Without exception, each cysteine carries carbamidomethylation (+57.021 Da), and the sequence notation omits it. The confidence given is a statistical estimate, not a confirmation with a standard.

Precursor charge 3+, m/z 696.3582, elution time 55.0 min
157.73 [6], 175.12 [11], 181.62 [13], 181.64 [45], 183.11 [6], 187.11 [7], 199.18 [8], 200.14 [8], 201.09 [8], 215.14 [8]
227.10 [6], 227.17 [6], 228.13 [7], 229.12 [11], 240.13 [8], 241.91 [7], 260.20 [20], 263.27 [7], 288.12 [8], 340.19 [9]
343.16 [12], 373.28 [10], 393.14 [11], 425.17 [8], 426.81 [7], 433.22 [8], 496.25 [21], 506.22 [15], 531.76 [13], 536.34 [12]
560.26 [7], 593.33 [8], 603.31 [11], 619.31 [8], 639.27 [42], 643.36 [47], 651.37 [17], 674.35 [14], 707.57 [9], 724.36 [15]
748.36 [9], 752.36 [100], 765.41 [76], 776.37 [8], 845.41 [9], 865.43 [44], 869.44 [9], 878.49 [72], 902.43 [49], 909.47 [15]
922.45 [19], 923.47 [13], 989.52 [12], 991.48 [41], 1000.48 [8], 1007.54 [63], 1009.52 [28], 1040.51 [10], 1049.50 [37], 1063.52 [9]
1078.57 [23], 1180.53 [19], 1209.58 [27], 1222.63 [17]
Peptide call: SAEHVDILGSAELNDYILK - almost certain
Mods: none
Formula: C92H147N23O32
Calculated monoisotopic mass: 2086.0582 Da
Precursor mass error: -2.6 ppm
Share of listed intensity explained: 60%
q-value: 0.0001
Source protein: Phospholipid:diacylglycerol acyltransferase (LRO1, P40345)
Taxon: Saccharomyces cerevisiae
Measured neutral mass: 2086.053 Da
Order not fixed by the main ion series: S1-E3, V5-D6, L18-K19
Peak identities: {"260.20": "y2+", "373.28": "y3+", "536.34": "y4+", "651.37": "y5+", "765.41": "y6+", "878.49": "y7+", "1007.54": "y8+", "1078.57": "y9+", "1222.63": "y11+", "288.12": "b3+", "425.17": "b4+", "639.27": "b6+", "752.36": "b7+", "865.43": "b8+", "433.22": "b8++", "922.45": "b9+", "1209.58": "b12+", "776.37": "b15++", "989.52": "y8-H2O+", "603.31": "y11-NH3++", "991.48": "b10-H2O+", "496.25": "b10-H2O++", "531.76": "b11-H2O++", "724.36": "a7+", "201.09": "internal AE", "228.13": "internal LN", "393.14": "internal NDY", "506.22": "internal LNDY"}
Probably co-isolated: VENPEIVQMFGGNAEGLER, 3+, precursor 697.00. Ions: y1+ 175.12, b2+ 229.12, b3+ 343.16, y9+ 902.43, b9+ 1040.51, y10+ 1049.50, y11+ 1180.53

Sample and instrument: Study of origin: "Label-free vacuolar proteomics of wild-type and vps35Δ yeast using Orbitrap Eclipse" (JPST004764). This sample is of Saccharomyces cerevisiae origin. Peptides were produced with trypsin as the protease. MS2 spectra: HCD, acquired on Orbitrap Eclipse.